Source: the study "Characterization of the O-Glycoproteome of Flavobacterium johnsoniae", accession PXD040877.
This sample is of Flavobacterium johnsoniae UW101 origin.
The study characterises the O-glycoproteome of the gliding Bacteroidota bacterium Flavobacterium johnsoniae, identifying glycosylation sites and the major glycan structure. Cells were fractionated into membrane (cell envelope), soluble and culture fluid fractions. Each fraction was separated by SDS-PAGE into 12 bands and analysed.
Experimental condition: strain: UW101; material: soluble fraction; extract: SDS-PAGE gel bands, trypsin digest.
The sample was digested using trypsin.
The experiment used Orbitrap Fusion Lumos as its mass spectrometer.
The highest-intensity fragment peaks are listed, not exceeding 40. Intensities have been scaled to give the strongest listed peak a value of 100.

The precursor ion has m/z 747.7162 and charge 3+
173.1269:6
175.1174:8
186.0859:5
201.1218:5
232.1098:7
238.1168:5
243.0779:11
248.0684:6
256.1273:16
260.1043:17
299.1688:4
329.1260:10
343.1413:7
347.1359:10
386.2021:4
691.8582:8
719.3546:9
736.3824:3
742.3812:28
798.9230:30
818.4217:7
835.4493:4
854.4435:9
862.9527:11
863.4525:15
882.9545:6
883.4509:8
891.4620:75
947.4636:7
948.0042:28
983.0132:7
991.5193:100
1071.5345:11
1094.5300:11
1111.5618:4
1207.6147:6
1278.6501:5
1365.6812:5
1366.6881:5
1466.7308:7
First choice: VC(cam)SLGQITSALFEVGGQYRR, probability 99%
Elemental formula: C97H157N29O30S
Calculated monoisotopic mass: 2240.1372 Da
Share of listed intensity explained: 92%
Backbone bonds with an ion: 12 of 19
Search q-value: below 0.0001
Protein match: Fused isobutyryl-CoA mutase (icmF, A5FHG1)
Position in protein: 1125-1144
Species: Flavobacterium johnsoniae
Neutral mass: 2240.127 Da
Residues the ladder does not order: S9-L11, F12-E13, G15-R19
Peak annotations: internal-SL-CO 173.1269, y1 175.1174, internal-GQ 186.0859, internal-SL 201.1218, a2 232.1098, internal-C(cam)S 248.0684, b2 260.1043, internal-LGQ 299.1688, b3-H2O 329.1260, b3 347.1359, internal-SLGQ 386.2021, y12²⁺ 691.8582, y6-NH3 719.3546, y6 736.3824, y13²⁺ 742.3812, y14²⁺ 798.9230, y7-NH3 818.4217, y7 835.4493, y15-NH3²⁺ 854.4435, y15²⁺ 862.9527, y15²⁺ M+1 863.4525, y16-NH3²⁺ 882.9545, y16-NH3²⁺ M+1 883.4509, y16²⁺ 891.4620, y8-NH3 947.4636, y17²⁺ 948.0042, y18-NH3²⁺ 983.0132, y18²⁺ 991.5193, y19²⁺ 1071.5345, y9-NH3 1094.5300, y9 1111.5618, y10-NH3 1207.6147, y11-NH3 1278.6501, y12-NH3 1365.6812, y12-NH3 M+1 1366.6881, y13-NH3 1466.7308